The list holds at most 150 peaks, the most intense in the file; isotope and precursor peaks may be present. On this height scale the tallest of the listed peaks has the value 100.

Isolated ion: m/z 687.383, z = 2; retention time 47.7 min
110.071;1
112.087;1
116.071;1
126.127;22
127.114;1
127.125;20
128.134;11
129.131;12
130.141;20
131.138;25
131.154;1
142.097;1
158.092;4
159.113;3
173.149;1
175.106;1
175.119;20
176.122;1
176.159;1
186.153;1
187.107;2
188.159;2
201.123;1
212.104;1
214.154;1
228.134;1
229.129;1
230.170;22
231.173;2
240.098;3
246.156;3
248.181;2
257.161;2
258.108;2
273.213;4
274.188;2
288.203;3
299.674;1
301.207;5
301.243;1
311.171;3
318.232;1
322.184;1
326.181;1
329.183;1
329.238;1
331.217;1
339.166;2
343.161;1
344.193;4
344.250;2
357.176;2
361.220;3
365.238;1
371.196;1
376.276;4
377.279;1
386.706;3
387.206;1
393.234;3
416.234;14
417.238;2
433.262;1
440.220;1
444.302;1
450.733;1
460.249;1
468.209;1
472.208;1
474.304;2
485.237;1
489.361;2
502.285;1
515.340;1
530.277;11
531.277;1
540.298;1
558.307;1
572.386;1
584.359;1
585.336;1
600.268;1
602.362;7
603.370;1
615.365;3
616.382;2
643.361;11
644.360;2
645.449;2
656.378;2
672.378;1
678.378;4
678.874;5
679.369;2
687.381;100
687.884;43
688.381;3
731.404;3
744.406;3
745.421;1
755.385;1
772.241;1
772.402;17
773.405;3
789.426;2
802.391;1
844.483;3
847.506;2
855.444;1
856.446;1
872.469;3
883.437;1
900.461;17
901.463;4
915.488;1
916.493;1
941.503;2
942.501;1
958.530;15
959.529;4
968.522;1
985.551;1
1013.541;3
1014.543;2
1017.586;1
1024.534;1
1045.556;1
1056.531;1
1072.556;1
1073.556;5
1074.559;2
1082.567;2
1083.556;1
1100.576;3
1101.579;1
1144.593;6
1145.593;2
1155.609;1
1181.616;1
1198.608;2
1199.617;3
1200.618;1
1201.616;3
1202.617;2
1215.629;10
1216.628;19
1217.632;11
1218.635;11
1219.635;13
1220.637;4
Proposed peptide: [TMT6plex]-ADNLEQISVR - 99%
Mods: a TMT 6/10/11-plex tag on the N-terminus
Calculated monoisotopic mass: 1372.7513 Da
Backbone bonds with an ion: 9 of 9
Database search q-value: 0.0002
Source protein: Extracellular matrix organizing protein FRAS1 (Fras1, Q80T14)
Residues: 2134-2143
Taxon: Mus musculus
Ions assigned: 175.119 is y1+; 274.188 is y2+; 361.220 is y3+; 474.304 is y4+; 602.362 is y5+; 731.404 is y6+; 844.483 is y7+; 958.530 is y8+; 1073.556 is y9+; 301.207 is b1+; 416.234 is b2+; 530.277 is b3+; 643.361 is b4+; 772.402 is b5+; 900.461 is b6+; 1013.541 is b7+; 1100.576 is b8+; 158.092 is y1-NH3+; 257.161 is y2-NH3+; 344.193 is y3-NH3+; 585.336 is y5-NH3+; 941.503 is y8-NH3+; 1056.531 is y9-NH3+; 883.437 is b6-NH3+; 1082.567 is b8-H2O+; 1083.556 is b8-NH3+; 273.213 is a1+; 502.285 is a3+; 615.365 is a4+; 744.406 is a5+; 872.469 is a6+; 985.551 is a7+; 678.378 is precursor-H2O++; 678.874 is precursor-NH3++; 687.381 is precursor++; 159.113 is SV-CO internal; 187.107 is SV internal; 201.123 is IS internal; 228.134 is NL internal; 240.098 is EQ-H2O internal; 258.108 is EQ internal; 311.171 is QIS-H2O internal; 329.183 is QIS internal; 339.166 is NLE-H2O internal; 343.161 is DNL internal; 357.176 is NLE internal; 485.237 is NLEQ internal; 112.087 is immonium R-NH3; 230.170 is tag ion; 126.127 is reporter; 127.125 is reporter; 128.134 is reporter; 129.131 is reporter; 130.141 is reporter; 131.138 is reporter; 176.122 is y1+ 13C; 231.173 is tag ion 13C; 417.238 is b2+ 13C; 531.277 is b3+ 13C; 603.370 is y5+ 13C; 644.360 is b4+ 13C; 687.884 is precursor++ 13C; 688.381 is precursor++ 13C2; 773.405 is b5+ 13C; 901.463 is b6+ 13C; 942.501 is y8-NH3+ 13C; 959.529 is y8+ 13C; 1014.543 is b7+ 13C; 1074.559 is y9+ 13C; 1101.579 is b8+ 13C

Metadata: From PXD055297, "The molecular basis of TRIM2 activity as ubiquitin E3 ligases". The study's record names Homo sapiens and Mus musculus. The sample: method: TMT isobaric labelling, high pH reversed-phase fractionation, nanoLC-MS/MS DDA; fraction: fraction 7. Digestion protease: trypsin. The fragmentation method was HCD.